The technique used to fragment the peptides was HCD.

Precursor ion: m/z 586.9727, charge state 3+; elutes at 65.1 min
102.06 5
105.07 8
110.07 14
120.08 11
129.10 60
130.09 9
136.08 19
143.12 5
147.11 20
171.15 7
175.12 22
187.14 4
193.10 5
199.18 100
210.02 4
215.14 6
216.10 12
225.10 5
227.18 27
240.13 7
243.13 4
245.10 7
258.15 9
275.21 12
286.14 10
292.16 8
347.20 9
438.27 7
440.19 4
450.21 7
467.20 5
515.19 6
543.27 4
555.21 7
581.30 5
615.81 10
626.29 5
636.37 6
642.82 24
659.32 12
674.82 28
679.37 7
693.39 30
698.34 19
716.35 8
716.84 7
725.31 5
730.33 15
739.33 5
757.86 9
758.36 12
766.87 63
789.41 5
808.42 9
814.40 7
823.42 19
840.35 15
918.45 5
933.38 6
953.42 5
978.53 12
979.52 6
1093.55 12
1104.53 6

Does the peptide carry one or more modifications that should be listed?
None.

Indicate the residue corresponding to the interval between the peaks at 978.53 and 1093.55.
The spacing of 115.02 matches aspartate (D), whose residue mass is 115.03.

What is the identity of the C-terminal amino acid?
It is lysine (K).

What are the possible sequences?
{"LLTNSHDGLDGPTYKK": "99%"}

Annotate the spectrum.
147.11 (y1+); 275.21 (y2+); 438.27 (y3+); 636.37 (y5+); 693.39 (y6+); 347.20 (y6++); 808.42 (y7+); 978.53 (y9+); 1093.55 (y10+); 615.81 (y11++); 659.32 (y12++); 716.35 (y13++); 766.87 (y14++); 823.42 (y15++); 227.18 (b2+); 129.10 (y1-H2O+); 130.09 (y1-NH3+); 757.86 (y14-H2O++); 758.36 (y14-NH3++); 814.40 (y15-H2O++); 199.18 (a2+); 581.30 (parent-NH3+++); 187.14 (int(LT-CO)); 215.14 (int(LT)); 216.10 (int(TN)); 225.10 (int(SH)); 286.14 (int(DGL)); 292.16 (int(YK)); 440.19 (int(TNSH)); 110.07 (immonium H); 136.08 (immonium Y)

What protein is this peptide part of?
Proteasome activator complex subunit 3 (PSME3, P61289), residues 71 to 86.

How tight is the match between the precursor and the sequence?
m/z (calc) = 586.9722; error = +0.8 ppm.

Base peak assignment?
m/z: 199.18 | Ion: a2+ | Description: the first 2 residues (LL), charge 1+, minus CO